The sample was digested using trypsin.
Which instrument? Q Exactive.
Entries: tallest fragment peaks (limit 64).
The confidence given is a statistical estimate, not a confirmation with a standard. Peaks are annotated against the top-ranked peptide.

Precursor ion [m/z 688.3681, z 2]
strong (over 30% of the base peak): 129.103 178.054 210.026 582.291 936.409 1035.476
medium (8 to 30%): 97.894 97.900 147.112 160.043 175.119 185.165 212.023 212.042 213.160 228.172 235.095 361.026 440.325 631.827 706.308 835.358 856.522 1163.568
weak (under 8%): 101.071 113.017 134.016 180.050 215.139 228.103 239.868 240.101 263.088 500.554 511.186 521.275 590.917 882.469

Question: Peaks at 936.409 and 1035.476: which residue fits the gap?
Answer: The spacing comes out at 99.067. That corresponds to valine (V), residue mass 99.068.

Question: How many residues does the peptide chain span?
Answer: It has 11 residues.

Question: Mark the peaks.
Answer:
mz,ion
175.12,y1
185.17,a2
213.16,b2
440.33,b4
582.29,y9²⁺
631.83,y10²⁺
706.31,y5
835.36,y6
936.41,y7
1035.48,y8
1163.57,y9

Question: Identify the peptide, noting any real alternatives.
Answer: LVKVTEEC[Carbamidomethyl]LER 99%